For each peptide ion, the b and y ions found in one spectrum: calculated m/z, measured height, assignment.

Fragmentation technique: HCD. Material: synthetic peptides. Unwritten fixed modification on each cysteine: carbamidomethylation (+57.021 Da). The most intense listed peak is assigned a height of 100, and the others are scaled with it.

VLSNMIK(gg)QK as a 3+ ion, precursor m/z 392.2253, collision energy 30
147.113	13	y1
213.160	34	b2
275.171	18	y2
300.192	3	b3
381.221	2	y5(2+)
414.235	14	b4
517.309	100	y3
545.275	11	b5
630.393	34	y4
761.434	20	y5
875.477	7	y6
962.509	6	y7

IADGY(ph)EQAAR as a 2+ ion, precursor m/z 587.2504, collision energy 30
175.119	10	y1
185.128	26	b2
246.156	14	y2
300.155	9	b3
317.193	16	y3
437.676	9	y7(2+)
445.252	14	y4
495.190	13	y8(2+)
530.708	16	y9(2+)
574.294	21	y5
817.324	10	y6
874.345	52	y7
989.372	100	y8
1060.410	55	y9

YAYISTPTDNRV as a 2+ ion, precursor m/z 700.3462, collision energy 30
235.108	40	b2
351.182	3	y6(2+)
388.230	17	y3
398.171	50	b3
401.706	2	y7(2+)
511.255	3	b4
598.287	1	b5
604.305	2	y5
701.358	63	y6
802.405	25	y7
889.437	100	y8
1002.521	29	y9
1165.585	13	y10
1236.622	2	y11

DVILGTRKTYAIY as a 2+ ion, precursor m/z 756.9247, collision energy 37
182.081	16	y1
215.103	100	b2
295.165	11	y2
328.187	44	b3
441.271	2	b4
492.795	2	b9(2+)
574.327	1	b10(2+)
593.335	1	y10(2+)
609.846	2	b11(2+)
649.877	2	y11(2+)
755.441	3	b7
758.408	1	y6
883.536	4	b8
914.509	3	y7
984.584	2	b9
1015.557	4	y8
1072.579	30	y9
1147.647	4	b10
1185.663	29	y10
1218.684	9	b11
1298.747	7	y11

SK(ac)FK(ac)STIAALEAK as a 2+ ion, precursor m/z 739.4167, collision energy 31
147.113	5	y1
218.150	17	y2
258.145	100	b2
347.193	14	y3
405.213	41	b3
438.745	1	b7(2+)
460.277	18	y4
474.263	2	b8(2+)
509.782	1	b9(2+)
531.314	21	y5
537.314	3	y10(2+)
575.319	11	b4
602.351	30	y6
610.848	9	y11(2+)
662.351	1	b5
695.901	6	y12(2+)
715.435	14	y7
816.483	25	y8
903.515	86	y9
1018.557	1	b9
1073.620	51	y10
1220.688	75	y11

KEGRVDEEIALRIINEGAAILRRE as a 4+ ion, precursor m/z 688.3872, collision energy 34
443.267	42	y8(2+)
603.367	58	y16(3+)
646.381	17	y17(3+)
677.894	17	y12(2+)
685.363	8	b6
689.395	100	y18(3+)

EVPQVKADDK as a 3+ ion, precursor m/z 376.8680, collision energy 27
147.113	13	y1
229.118	4	b2
262.140	39	y2
288.653	1	y5(2+)
338.187	4	y6(2+)
377.167	5	y3
402.217	6	y7(2+)
434.232	1	b8(2+)
448.204	10	y4
450.743	100	y8(2+)
576.299	10	y5
675.367	23	y6
803.426	7	y7

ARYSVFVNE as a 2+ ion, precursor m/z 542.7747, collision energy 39
148.060	24	y1
228.146	4	b2
262.103	24	y2
412.227	20	b7(2+)
478.241	15	b4
577.309	57	b5
724.378	100	b6
823.446	18	b7
937.489	5	b8

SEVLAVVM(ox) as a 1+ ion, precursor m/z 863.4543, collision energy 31
166.053	55	y1
217.082	29	b2
265.122	76	y2
316.150	83	b3
364.190	18	y3
429.234	43	b4
435.227	10	y4
500.271	100	b5
599.340	40	b6

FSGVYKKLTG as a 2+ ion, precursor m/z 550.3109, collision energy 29
177.087	38	y2
235.108	39	b2
290.171	4	y3
292.129	19	b3
355.216	5	y6(2+)
391.198	12	b4
404.750	6	y7(2+)
418.266	18	y4
433.261	67	y8(2+)
462.271	10	b8(2+)
476.777	100	y9(2+)
512.795	14	b9(2+)
546.361	18	y5
554.261	4	b5
682.356	2	b6
709.424	59	y6
808.493	8	y7
810.451	8	b7
865.514	39	y8
923.535	23	b8
952.546	24	y9

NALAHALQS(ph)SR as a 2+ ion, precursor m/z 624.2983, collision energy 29
175.119	24	y1
186.087	67	b2
262.151	48	y2
299.171	100	b3
370.208	32	b4
439.698	14	y7(2+)
475.216	12	y8(2+)
507.267	45	b5
531.758	22	y9(2+)
578.305	53	b6
670.292	14	y5
691.389	20	b7
741.329	40	y6
819.447	12	b8
878.388	43	y7
949.425	37	y8

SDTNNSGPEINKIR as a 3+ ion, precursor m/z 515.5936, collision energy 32
175.119	30	y1
203.066	79	b2
265.674	7	y4(2+)
288.203	25	y2
304.114	12	b3
322.216	9	y5(2+)
386.737	1	y6(2+)
416.298	17	y3
418.157	2	b4
435.264	60	y7(2+)
463.775	91	y8(2+)
507.291	100	y9(2+)
530.341	71	y4
532.200	2	b5
564.312	82	y10(2+)
621.333	59	y11(2+)
643.425	43	y5
671.857	72	y12(2+)
729.371	18	y13(2+)
772.468	21	y6
869.520	54	y7
926.542	52	y8
1013.574	27	y9
1127.617	8	y10